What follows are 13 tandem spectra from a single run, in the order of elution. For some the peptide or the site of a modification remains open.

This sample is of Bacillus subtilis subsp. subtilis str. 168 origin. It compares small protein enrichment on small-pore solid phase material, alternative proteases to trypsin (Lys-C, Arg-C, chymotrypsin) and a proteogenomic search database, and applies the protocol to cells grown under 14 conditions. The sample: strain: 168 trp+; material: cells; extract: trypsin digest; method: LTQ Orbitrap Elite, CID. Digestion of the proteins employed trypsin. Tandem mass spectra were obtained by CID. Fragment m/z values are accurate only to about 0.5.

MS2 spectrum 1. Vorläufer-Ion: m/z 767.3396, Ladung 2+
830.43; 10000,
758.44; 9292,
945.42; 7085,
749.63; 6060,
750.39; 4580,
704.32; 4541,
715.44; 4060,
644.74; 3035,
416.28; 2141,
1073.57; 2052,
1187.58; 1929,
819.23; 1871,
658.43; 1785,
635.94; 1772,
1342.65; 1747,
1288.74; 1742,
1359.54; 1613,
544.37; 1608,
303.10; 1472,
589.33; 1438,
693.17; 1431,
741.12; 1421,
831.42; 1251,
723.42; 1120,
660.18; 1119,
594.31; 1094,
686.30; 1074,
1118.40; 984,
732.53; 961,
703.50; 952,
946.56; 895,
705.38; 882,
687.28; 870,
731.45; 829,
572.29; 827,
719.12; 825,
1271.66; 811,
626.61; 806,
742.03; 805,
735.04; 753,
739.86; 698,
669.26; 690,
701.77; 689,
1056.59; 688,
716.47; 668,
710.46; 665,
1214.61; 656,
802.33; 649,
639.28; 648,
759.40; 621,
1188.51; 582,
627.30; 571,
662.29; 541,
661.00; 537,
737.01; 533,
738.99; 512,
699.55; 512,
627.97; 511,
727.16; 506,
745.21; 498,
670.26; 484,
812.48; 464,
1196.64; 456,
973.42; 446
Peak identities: 303.10 = y2 +QR; 416.28 = y3 +L; 544.37 = y4 +Q; 658.43 = y5 +N; 715.44 = y6 +G; 830.43 = y7 +N[Deamidated]; 945.42 = y8 +D; 1073.57 = y9 +Q; 1187.58 = y10 +N; 594.31 = y10++; 1288.74 = y11 +T; 644.74 = y11++; 701.77 = y12++ +N; 589.33 = b5; 704.32 = b6 +D; 819.23 = b7 +N[Deamidated]; 1118.40 = b10 +GNQ; 1359.54 = b12 +LQ; 812.48 = y7-H2O; 1056.59 = y9-NH3; 1271.66 = y11-NH3; 635.94 = y11-H2O++; 572.29 = b5-NH3; 686.30 = b6-H2O; 802.33 = b7-NH3; 973.42 = b9-NH3; 1214.61 = b11-NH3; 1342.65 = b12-NH3; 758.44 = p-H2O++; 705.38 = b6 13C; 716.47 = y6 13C; 831.42 = y7 13C; 946.56 = y8 13C; 1188.51 = y10 13C
Candidate: MNTNQDN[Deamidated]GNQLQR, confident, 99%

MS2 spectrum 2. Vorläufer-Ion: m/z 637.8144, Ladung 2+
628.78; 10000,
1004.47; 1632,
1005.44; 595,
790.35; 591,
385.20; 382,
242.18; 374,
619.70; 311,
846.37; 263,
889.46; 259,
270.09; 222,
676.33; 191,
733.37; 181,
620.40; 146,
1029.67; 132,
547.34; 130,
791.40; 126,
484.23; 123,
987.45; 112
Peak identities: none made
Candidate: no reliable match

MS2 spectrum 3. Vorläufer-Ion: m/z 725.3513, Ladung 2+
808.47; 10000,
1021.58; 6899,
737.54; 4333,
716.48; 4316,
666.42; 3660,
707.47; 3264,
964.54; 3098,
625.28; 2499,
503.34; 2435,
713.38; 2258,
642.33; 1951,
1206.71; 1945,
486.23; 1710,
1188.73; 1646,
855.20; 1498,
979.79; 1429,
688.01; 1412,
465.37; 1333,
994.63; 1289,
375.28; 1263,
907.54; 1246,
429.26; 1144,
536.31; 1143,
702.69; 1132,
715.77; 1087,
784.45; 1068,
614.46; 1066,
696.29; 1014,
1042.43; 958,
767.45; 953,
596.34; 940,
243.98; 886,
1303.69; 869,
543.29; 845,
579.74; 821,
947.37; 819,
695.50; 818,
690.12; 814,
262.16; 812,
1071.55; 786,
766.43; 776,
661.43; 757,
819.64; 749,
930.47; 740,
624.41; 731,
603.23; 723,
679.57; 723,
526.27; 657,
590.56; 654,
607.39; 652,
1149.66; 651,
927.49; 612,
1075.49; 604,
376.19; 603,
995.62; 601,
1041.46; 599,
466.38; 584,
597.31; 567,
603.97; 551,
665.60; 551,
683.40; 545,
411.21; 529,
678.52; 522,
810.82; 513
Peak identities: 262.16 = y2 +DK; 375.28 = y3 +I; 503.34 = y4 +Q; 666.42 = y5 +Y; 737.54 = y6 +A; 808.47 = y7 +A; 907.54 = y8 +V; 964.54 = y9 +G; 1021.58 = y10 +G; 1149.66 = y11 +Q; 1206.71 = y12 +G; 603.97 = y12++; 661.43 = y13++ +D; 429.26 = b4; 486.23 = b5 +G; 543.29 = b6 +G; 642.33 = b7 +V; 713.38 = b8 +A; 784.45 = b9 +A; 947.37 = b10 +Y; 1075.49 = b11 +Q; 1303.69 = b13 +ID; 411.21 = b4-H2O; 526.27 = b6-NH3; 624.41 = b7-H2O; 625.28 = b7-NH3; 696.29 = b8-NH3; 766.43 = b9-H2O; 767.45 = b9-NH3; 930.47 = b10-NH3; 1188.73 = b12 or y12-H2O; 716.48 = p-H2O++
Candidate: [Carbamidomethyl]-ADGQGGVAAYQIDK, possible, 50%; or AD[Carbamidomethyl]GQGGVAAYQIDK, unlikely, 15%; or another sequence or form, unlikely, 35%

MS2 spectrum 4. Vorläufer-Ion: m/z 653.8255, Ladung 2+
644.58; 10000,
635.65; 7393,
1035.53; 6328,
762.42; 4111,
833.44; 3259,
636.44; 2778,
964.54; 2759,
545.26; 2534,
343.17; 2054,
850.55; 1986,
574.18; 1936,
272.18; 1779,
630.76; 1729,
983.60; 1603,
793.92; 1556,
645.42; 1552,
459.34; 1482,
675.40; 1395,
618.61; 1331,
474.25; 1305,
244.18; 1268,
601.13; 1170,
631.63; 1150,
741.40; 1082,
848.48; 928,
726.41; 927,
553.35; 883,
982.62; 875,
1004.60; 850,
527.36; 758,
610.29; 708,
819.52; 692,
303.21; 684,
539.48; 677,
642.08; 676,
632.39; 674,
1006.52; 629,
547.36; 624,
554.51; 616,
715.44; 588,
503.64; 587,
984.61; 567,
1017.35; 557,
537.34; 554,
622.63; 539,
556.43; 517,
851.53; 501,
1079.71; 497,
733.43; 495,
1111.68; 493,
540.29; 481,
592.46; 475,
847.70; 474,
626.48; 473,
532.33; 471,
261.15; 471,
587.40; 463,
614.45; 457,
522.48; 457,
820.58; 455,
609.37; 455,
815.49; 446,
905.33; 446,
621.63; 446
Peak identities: 303.21 = y2 +QR; 459.34 = y4 +GV; 675.40 = y6 +TD; 762.42 = y7 +S; 833.44 = y8 +A; 964.54 = y9 +M; 1035.53 = y10 +A; 272.18 = b2 +[Carbamidomethyl]-TI; 343.17 = b3 +A; 474.25 = b4 +M; 545.26 = b5 +A; 632.39 = b6 +S; 733.43 = b7 +T; 848.48 = b8 +D; 905.33 = b9 +G; 1004.60 = b10 +V; 815.49 = y8-H2O; 527.36 = b5-H2O; 614.45 = b6-H2O; 715.44 = b7-H2O; 244.18 = a2; 644.58 = p-H2O++
Candidate: [Carbamidomethyl]-TIAMASTDGVQR, likely, 65%; or another sequence or form, unlikely, 35%

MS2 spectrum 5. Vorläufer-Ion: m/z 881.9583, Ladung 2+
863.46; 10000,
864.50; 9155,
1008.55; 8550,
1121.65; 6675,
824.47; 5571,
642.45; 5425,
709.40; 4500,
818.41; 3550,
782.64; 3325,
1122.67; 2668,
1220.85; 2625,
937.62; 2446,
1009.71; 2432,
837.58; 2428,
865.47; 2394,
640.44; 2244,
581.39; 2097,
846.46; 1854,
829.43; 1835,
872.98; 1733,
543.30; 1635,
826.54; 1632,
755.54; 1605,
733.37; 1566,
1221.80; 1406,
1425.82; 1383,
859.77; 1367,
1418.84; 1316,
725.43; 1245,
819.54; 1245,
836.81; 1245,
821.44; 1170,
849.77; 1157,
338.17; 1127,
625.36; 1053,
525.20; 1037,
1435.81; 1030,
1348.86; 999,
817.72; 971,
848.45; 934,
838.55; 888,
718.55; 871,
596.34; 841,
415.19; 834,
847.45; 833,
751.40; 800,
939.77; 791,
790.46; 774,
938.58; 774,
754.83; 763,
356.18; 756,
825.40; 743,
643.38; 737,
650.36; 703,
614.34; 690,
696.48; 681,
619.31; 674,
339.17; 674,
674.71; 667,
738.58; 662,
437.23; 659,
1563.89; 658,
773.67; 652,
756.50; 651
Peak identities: 338.17 = y2 +YR; 581.39 = y4 +NE; 709.40 = y5 +K; 824.47 = y6 +D; 937.62 = y7 +I; 1008.55 = y8 +A; 1121.65 = y9 +I; 1220.85 = y10 +V; 1348.86 = y11 +Q; 1435.81 = y12 +S; 718.55 = y12++; 1563.89 = y14 +GA; 782.64 = y14++; 818.41 = y15++ +A; 415.19 = b5; 543.30 = b6 +Q; 642.45 = b7 +V; 755.54 = b8 +I; 826.54 = b9 +A; 939.77 = b10 +I; 1425.82 = b14; 1418.84 = y12-NH3; 773.67 = y14-H2O++; 525.20 = b6-H2O; 625.36 = b7-NH3; 738.58 = b8-NH3; 614.34 = a7; 872.98 = p-H2O++; 643.38 = b7 13C; 756.50 = b8 13C; 825.40 = y6 13C; 938.58 = y7 13C; 1009.71 = y8 13C; 1122.67 = y9 13C; 1221.80 = y10 13C
Candidate: [Carbamidomethyl]-AAGASQVIAIDKNEYR, possible, 60%; or another sequence or form, possible, 40%

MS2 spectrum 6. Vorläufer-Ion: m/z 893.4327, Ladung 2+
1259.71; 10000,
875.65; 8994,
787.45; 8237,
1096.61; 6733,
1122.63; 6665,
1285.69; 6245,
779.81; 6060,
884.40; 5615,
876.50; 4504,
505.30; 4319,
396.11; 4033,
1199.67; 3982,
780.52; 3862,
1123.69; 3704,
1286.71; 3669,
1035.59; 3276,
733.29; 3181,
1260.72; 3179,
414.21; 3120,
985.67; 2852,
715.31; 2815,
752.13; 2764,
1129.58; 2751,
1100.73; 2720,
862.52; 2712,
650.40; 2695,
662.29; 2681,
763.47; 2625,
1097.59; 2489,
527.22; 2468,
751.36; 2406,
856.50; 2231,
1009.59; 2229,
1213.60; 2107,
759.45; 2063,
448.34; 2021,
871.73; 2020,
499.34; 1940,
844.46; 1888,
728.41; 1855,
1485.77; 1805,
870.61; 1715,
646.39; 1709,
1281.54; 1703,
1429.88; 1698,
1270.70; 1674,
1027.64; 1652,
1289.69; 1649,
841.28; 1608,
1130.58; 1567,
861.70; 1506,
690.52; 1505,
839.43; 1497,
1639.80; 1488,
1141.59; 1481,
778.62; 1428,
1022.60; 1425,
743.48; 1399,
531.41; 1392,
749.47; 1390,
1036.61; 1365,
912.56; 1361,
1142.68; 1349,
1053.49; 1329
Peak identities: 505.30 = y4; 733.29 = y6 +LD; 862.52 = y7 +E; 1009.59 = y8 +F; 1096.61 = y9 +S; 1259.71 = y10 +Y; 1429.88 = y12 +GI; 779.81 = y13++ +E; 414.21 = b5; 527.22 = b6 +I; 1053.49 = b10; 1281.54 = b12 +LD; 1639.80 = b15 +TEK; 844.46 = y7-H2O; 396.11 = b5-H2O; 759.45 = b8-H2O; 499.34 = a6; 662.29 = a7; 715.31 = y12++ or y6-H2O; 884.40 = p-H2O++; 1097.59 = y9 13C; 1260.72 = y10 13C
Candidate: [Delta:H(2)C(2)]-GGSEGIYSFELDTEKK, likely, 75%; or another sequence or form, unlikely, 25%

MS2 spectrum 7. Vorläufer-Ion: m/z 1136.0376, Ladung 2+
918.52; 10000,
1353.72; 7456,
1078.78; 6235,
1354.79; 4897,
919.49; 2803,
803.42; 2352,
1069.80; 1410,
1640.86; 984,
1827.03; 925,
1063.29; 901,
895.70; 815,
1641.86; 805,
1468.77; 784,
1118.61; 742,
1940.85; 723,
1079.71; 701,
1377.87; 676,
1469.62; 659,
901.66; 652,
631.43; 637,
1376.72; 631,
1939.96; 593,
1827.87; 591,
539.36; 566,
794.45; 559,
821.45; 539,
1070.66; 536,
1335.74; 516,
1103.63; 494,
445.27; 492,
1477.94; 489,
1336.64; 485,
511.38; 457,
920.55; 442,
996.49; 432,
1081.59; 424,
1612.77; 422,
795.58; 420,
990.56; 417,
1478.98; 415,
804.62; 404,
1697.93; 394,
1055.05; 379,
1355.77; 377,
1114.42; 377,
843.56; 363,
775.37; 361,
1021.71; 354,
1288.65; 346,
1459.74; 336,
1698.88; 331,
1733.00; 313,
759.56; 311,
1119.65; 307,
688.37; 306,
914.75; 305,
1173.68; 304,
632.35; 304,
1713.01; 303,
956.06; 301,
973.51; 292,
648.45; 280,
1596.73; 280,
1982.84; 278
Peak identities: 445.27 = y4; 631.43 = y6 +GE; 794.45 = y7 +Y; 895.70 = y8 +T; 1081.59 = y9 +W; 1353.72 = y12 +GQS; 1468.77 = y13 +N[Deamidated]; 1733.00 = y15 +TY; 1078.78 = y19++; 539.36 = b5; 803.42 = b7 +TY; 918.52 = b8 +N[Deamidated]; 1103.63 = b10 +GQ; 1376.72 = b12 +SW; 1640.86 = b14 +TY; 1697.93 = b15 +G; 1827.03 = b16 +E; 1939.96 = b17 +L; 1063.29 = b19++ +NA; 1335.74 = y12-H2O; 1069.80 = y19-H2O++; 1173.68 = b11-NH3; 1459.74 = b13-H2O; 511.38 = a5; 632.35 = y6 13C; 804.62 = b7 13C; 919.49 = b8 13C; 1354.79 = y12 13C; 1377.87 = b12 13C; 1469.62 = y13 13C; 1641.86 = b14 13C; 1698.88 = b15 13C; 1827.87 = b16 13C; 1940.85 = b17 13C
Candidate: DRPAVTYN[Deamidated]GQSWTYGELNAK, confident, 99%

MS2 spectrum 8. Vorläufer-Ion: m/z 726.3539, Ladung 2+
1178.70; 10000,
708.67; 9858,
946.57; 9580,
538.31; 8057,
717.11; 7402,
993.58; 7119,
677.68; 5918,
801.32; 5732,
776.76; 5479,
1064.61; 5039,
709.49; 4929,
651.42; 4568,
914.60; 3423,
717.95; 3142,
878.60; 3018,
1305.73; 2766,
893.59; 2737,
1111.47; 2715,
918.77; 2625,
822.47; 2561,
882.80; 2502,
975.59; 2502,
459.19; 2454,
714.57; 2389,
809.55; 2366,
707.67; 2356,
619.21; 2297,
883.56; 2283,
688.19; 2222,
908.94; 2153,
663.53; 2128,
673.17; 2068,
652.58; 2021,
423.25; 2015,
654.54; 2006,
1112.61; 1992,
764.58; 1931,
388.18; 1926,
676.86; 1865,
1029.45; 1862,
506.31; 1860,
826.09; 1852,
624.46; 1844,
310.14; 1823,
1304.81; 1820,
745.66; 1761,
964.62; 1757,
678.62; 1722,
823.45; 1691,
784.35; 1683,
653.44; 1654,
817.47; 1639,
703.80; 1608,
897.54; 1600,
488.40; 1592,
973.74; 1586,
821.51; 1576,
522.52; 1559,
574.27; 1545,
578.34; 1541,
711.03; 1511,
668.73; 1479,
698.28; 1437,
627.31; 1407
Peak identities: 310.14 = y2 +YK; 423.25 = y3 +L; 538.31 = y4 +D; 651.42 = y5 +I; 764.58 = y6 +L; 878.60 = y7 +N; 993.58 = y8 +D; 1064.61 = y9 +A; 1178.70 = y10 +N; 388.18 = b3 +[Carbamidomethyl]-TDN; 459.19 = b4 +A; 574.27 = b5 +D; 688.19 = b6 +N; 801.32 = b7 +L; 914.60 = b8 +I; 1029.45 = b9 +D; 1305.73 = b11 +LY; 975.59 = y8-H2O; 784.35 = b7-NH3; 717.11 = p-H2O++; 652.58 = y5 13C
Candidate: [Carbamidomethyl]-TDNADNLIDLYK, likely, 70%; or another sequence or form, unlikely, 30%

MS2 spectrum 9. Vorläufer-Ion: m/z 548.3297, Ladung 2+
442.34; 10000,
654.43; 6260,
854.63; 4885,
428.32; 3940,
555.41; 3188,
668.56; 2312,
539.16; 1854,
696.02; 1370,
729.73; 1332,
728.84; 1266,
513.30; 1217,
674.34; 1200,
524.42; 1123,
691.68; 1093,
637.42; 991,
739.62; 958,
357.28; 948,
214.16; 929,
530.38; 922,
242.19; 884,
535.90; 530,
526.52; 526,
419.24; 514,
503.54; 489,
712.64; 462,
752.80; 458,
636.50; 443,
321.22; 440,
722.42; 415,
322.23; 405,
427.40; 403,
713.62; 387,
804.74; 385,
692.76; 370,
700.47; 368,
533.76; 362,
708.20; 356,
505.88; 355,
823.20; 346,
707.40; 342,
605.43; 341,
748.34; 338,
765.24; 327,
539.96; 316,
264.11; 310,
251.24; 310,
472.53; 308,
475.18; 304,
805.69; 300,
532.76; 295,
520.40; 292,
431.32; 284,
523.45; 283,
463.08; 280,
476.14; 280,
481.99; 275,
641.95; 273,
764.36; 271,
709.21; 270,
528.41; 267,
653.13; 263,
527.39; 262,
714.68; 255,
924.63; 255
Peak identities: 442.34 = y4; 555.41 = y5 +I; 668.56 = y6 +L; 739.62 = y7 +A; 854.63 = y8 +D; 242.19 = b2 +[Carbamidomethyl]-AI; 357.28 = b3 +D; 428.32 = b4 +A; 654.43 = b6 +LI; 523.45 = b5-H2O; 636.50 = b6-H2O; 214.16 = a2 or y2-H2O
Candidate: [Carbamidomethyl]-AIDALIPIGR, likely, 70%; or another sequence or form, unlikely, 30%

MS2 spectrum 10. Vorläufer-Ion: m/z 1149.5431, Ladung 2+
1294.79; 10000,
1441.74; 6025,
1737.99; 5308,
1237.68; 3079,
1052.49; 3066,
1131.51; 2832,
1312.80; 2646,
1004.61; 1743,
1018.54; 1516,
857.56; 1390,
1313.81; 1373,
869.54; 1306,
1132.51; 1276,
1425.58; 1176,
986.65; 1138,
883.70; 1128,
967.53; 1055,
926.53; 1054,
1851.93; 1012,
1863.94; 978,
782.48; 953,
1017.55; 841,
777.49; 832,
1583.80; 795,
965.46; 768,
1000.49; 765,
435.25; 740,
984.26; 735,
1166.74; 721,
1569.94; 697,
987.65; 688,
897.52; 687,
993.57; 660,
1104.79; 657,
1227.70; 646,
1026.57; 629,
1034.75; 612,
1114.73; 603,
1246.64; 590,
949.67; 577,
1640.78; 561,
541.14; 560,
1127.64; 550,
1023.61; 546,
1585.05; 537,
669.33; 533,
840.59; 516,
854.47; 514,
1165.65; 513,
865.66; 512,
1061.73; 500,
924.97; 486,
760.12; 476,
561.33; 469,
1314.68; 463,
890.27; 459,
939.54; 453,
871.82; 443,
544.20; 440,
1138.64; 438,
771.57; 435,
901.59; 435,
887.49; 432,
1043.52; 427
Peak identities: 435.25 = y3 +YPR; 782.48 = y6 +FEA; 897.52 = y7 +D; 1026.57 = y8 +E; 1237.68 = y10 +PN; 1294.79 = y11 +G; 1441.74 = y12 +F; 1569.94 = y13 +Q; 1640.78 = y14 +A; 1737.99 = y15 +P; 869.54 = y15++; 1851.93 = y16 +N; 926.53 = y16++; 561.33 = b5; 857.56 = b8 +PAQ; 1004.61 = b9 +F; 1061.73 = b10 +G; 1863.94 = b17; 840.59 = b8-NH3; 986.65 = b9-H2O
Candidate: SIFVNPAQFGPNEDFEAYPR, confident, 99%

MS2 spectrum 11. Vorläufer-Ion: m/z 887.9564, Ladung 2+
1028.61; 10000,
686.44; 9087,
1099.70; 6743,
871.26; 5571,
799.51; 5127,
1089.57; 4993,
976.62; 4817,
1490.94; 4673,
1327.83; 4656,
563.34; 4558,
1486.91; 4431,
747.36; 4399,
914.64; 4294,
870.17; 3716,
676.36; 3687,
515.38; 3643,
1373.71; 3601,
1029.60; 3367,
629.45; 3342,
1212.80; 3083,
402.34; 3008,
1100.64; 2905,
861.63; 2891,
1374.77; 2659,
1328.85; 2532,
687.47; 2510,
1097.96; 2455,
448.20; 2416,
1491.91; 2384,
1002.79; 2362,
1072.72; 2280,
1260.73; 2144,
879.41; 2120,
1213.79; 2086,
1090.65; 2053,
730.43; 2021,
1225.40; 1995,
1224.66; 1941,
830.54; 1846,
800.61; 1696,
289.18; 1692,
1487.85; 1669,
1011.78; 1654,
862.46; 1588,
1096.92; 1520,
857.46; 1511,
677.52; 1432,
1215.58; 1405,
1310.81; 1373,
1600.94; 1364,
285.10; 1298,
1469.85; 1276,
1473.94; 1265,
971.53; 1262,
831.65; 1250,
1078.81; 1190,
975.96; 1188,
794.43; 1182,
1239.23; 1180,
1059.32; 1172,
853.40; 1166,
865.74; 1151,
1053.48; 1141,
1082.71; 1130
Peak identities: 289.18 = y2 +NR; 402.34 = y3 +L; 515.38 = y4 +L; 629.45 = y5 +N; 686.44 = y6 +G; 799.51 = y7 +L; 914.64 = y8 +D; 1028.61 = y9 +N; 1099.70 = y10 +A; 1212.80 = y11 +L; 1327.83 = y12 +D; 1490.94 = y13 +Y; 448.20 = b3 +[Carbamidomethyl]-INY; 563.34 = b4 +D; 676.36 = b5 +L; 747.36 = b6 +A; 861.63 = b7 +N; 976.62 = b8 +D; 1089.57 = b9 +L; 1260.73 = b11 +GN; 1373.71 = b12 +L; 1486.91 = b13 +L; 1600.94 = b14 +N; 1082.71 = y10-NH3; 1310.81 = y12-NH3; 730.43 = b6-NH3; 1469.85 = b13-NH3; 677.52 = b5 13C; 687.47 = y6 13C; 800.61 = y7 13C; 862.46 = b7 13C; 1029.60 = y9 13C; 1090.65 = b9 13C; 1100.64 = y10 13C; 1213.79 = y11 13C; 1328.85 = y12 13C; 1374.77 = b12 13C; 1487.85 = b13 13C; 1491.91 = y13 13C
Candidate: [Carbamidomethyl]-INYDLANDLGNLLNR, likely, 75%; or another sequence or form, unlikely, 25%

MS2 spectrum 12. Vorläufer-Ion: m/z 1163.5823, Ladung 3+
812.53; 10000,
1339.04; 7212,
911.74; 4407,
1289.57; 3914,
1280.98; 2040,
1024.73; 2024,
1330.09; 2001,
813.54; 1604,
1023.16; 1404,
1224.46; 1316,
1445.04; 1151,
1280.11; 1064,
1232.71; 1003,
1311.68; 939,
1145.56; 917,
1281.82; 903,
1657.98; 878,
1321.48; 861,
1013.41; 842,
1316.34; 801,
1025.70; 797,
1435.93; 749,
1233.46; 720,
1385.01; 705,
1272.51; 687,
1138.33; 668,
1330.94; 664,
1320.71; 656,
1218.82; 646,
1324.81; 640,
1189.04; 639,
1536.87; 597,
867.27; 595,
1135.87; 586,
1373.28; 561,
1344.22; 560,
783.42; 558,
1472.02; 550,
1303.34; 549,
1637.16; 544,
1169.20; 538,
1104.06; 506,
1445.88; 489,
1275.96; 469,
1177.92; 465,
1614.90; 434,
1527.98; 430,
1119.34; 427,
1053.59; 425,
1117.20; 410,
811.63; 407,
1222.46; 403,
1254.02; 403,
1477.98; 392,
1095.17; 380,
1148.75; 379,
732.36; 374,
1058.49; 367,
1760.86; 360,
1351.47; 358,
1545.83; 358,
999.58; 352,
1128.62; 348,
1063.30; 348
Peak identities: none made
Candidate: none found

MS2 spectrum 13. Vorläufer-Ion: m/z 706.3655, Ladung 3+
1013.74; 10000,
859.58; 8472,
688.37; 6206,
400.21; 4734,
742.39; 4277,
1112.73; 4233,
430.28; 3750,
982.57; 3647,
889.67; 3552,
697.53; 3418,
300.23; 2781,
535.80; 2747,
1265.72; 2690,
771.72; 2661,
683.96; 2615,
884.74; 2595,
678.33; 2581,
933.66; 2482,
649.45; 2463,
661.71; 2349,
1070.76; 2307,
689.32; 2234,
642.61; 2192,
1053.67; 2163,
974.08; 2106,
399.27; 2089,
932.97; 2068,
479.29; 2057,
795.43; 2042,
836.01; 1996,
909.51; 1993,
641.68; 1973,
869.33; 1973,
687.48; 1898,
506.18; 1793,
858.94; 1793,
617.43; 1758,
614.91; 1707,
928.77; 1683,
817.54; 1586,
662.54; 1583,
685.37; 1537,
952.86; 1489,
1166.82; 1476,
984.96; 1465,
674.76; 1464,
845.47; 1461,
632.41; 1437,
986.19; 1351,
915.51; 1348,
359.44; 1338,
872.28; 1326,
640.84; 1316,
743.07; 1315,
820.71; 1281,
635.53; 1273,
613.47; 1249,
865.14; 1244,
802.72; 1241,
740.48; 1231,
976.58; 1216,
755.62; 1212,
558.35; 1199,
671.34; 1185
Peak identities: 400.21 = y3 +FPH; 685.37 = y6 +EGV; 614.91 = y11++; 688.37 = y12++ +F; 836.01 = y15++ +PVV; 974.08 = y17++ +EF; 300.23 = b3 +GLE; 742.39 = b7; 889.67 = b8 +F; 859.58 = b16++; 932.97 = b17++ +F; 558.35 = y10++ or b10-H2O++; 909.51 = y16++ or y8-H2O
Candidate: GLEFPVVFLMGLEEGVFPH, confident, 99%